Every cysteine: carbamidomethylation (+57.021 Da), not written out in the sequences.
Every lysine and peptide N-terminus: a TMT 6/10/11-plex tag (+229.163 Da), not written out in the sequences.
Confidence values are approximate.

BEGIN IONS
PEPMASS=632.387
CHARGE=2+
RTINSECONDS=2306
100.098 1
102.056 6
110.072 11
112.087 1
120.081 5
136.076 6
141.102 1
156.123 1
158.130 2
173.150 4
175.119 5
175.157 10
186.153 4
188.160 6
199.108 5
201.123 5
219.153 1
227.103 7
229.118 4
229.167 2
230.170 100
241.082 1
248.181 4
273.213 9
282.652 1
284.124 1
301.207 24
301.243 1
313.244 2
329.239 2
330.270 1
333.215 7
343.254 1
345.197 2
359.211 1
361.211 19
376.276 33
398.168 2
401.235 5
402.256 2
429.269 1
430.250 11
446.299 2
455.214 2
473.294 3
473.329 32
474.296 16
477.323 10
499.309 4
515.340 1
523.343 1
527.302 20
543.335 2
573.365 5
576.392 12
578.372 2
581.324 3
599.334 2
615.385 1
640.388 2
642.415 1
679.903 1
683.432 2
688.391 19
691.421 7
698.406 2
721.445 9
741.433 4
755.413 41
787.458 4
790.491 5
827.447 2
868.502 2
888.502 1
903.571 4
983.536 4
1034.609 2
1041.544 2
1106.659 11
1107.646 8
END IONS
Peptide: MLVDVTK
Estimated probability: 99%
Mods: only the fixed ones
Monoisotopic mass: 1262.7674 Da
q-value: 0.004
Protein's organism: Danio rerio
Measured neutral mass: 1262.759 Da
Termini: one end was not made by the enzyme
Labelled peaks: 230.170 -> whole tag | 333.215 -> a1 | 361.211 -> b1 | 376.276 -> y1 | 446.299 -> a2 | 474.296 -> b2 | 477.323 -> y2 | 573.365 -> b3 | 576.392 -> y3 | 688.391 -> b4 | 691.421 -> y4 | 787.458 -> b5 | 790.491 -> y5 | 888.502 -> b6 | 903.571 -> y6

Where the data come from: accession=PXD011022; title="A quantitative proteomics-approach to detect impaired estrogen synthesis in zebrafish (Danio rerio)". Source organism: Danio rerio. Recorded for this sample: material: testis; time: 21 days exposure. The proteins underwent trypsin digestion. MS instrument: Q Exactive.